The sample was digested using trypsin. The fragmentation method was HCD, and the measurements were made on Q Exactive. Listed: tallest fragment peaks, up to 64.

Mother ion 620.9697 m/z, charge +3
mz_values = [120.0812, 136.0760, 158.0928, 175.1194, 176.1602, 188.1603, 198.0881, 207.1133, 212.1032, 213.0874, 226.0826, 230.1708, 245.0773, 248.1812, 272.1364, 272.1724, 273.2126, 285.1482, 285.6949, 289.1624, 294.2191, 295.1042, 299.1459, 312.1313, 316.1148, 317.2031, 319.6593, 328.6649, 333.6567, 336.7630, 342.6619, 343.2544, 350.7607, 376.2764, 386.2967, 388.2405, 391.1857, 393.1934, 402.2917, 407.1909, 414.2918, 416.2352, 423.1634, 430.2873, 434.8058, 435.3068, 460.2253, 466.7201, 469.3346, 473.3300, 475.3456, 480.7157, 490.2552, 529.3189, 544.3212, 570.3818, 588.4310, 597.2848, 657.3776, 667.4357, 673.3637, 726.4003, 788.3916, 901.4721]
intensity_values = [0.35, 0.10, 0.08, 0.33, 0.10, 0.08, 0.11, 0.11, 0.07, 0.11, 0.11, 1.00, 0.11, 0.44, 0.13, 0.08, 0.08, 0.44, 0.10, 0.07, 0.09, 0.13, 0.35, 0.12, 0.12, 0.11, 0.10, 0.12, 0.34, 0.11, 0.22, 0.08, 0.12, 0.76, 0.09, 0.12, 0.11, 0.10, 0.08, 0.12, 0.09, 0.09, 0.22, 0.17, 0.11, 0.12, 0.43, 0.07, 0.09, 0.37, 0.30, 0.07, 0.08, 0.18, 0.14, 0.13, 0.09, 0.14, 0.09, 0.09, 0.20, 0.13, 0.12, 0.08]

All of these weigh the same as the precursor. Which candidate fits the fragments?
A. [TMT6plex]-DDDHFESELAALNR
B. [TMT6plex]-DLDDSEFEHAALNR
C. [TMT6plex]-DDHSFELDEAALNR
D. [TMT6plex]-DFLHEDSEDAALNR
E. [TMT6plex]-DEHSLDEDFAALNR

C fits best. Matches (b and y ions) = 4 for A, 3 for B, 11 for C, 4 for D and 3 for E.

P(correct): 0.99
Marked peaks:
mz,ion
175.1194,y1
289.1624,y2
544.3212,y5
673.3637,y6
788.3916,y7
901.4721,y8
460.2253,b2
597.2848,b3
299.1459,b3^2
342.6619,b4^2
480.7157,b6^2
158.0928,y1-17
272.1364,y2-17
333.6567,b4-18^2
407.1909,b5-18^2
317.2031,a1
316.1148,internal-DEA
120.0812,imm. F
230.1708,intact tag